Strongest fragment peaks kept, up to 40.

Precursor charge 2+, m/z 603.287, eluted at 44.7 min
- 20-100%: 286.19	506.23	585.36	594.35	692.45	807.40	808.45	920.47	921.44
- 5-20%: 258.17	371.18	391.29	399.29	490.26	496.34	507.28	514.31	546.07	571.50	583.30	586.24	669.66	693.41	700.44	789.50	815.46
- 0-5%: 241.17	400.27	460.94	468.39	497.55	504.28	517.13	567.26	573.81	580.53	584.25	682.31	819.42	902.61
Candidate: N[Deamidated]GIIDSVDSER 95%
Molecular formula: C48H80N14O22; Calculated monoisotopic mass: 1204.5572 Da; Intensity explained: 80%; Bonds covered: 6 of 10; Protein match: DNA-directed RNA polymerase subunit beta (rpoB, A0A7W8E3P8); Location: 831-841; Precursor neutral mass: 1204.559 Da; Residues the ladder does not order: G2-I3, S6-V7, S9-R11
Interpreted peaks:
m/z 258.17: a3
m/z 286.19: b3
m/z 391.29: y3
m/z 399.29: b4
m/z 400.27: b4 M+1
m/z 460.94: y8++
m/z 496.34: b5-H2O
m/z 506.23: y4
m/z 507.28: y4 M+1
m/z 514.31: b5
m/z 546.07: y10++
m/z 583.30: b6-H2O
m/z 594.35: p-H2O++
m/z 682.31: b7-H2O
m/z 692.45: y6
m/z 693.41: y6 M+1
m/z 700.44: b7
m/z 789.50: y7-H2O
m/z 807.40: y7
m/z 808.45: y7 M+1
m/z 815.46: b8
m/z 920.47: y8
m/z 921.44: y8 M+1

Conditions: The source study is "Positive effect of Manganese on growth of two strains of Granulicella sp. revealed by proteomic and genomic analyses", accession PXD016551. Organism: Granulicella sp. Cells bead-beaten in TE buffer, cytosolic proteins separated by SDS-PAGE, lanes cut into 10 slices, in-gel trypsin digestion; EASY-nLC II 76 min gradient, LTQ Orbitrap Velos, data-dependent top-20 CID, positive mode. Sample details: strain: WH15; genome: CP042596; material: cells (cytosolic protein extract); time: day 4 of growth; medium: PSYL5 medium. Protease for the digest: trypsin. Mass spectrometer LTQ Orbitrap Velos, fragmentation CID. The fragment scans are low resolution (about ±0.5 m/z).